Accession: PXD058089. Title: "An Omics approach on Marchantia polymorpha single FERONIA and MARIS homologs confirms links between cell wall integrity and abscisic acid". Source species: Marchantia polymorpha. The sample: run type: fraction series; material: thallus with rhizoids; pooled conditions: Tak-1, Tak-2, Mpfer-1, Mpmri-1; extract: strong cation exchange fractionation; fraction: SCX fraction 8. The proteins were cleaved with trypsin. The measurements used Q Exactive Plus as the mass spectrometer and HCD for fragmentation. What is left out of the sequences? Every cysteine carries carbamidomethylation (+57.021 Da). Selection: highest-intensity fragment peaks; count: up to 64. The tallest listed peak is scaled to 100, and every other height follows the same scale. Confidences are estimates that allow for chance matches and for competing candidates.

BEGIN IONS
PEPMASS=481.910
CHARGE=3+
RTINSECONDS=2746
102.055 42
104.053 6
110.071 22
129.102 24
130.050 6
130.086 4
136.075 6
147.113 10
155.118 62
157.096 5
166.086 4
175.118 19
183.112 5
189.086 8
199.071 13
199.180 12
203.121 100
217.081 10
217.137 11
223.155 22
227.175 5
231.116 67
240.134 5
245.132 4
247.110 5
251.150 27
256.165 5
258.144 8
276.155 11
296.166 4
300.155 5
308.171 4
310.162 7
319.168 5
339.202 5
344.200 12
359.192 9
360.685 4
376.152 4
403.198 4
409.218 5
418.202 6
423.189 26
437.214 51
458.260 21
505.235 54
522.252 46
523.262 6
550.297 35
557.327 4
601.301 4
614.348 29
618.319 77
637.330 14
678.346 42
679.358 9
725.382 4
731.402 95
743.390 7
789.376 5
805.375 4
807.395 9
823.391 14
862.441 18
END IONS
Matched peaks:
- imm(E), 102.055
- imm(M), 104.053
- imm(H), 110.071
- y1-H2O, 129.102
- y1-NH3, 130.086
- y1, 147.113
- a2, 223.155
- b2, 251.150
- GVV internal, 256.165
- y2-H2O, 258.144
- y2, 276.155
- IGE internal, 300.155
- b3, 308.171
- b6-H2O++, 310.162
- b6++, 319.168
- y3-CH4SO, 359.192
- VM(ox)E internal, 376.152
- b8-H2O++, 403.198
- a4, 409.218
- y3, 423.189
- b4, 437.214
- y4-CH4SO, 458.260
- y4-NH3, 505.235
- b5, 550.297
- y5-CH4SO, 557.327
- y6-CH4SO, 614.348
- b6, 637.330
- y6, 678.346
- y7-CH4SO, 743.390
- y7-H2O, 789.376
- b8-H2O, 805.375
- y7, 807.395
- b8, 823.391
Sequence: HIGELSEGVVM(ox)EK [0.99]
Mods: oxidation on M11
Monoisotopic mass: 1442.7075 Da
Bonds covered: 10 of 12
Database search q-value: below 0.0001
Observed mass: 1442.708 Da
Order taken from the database: H1-I2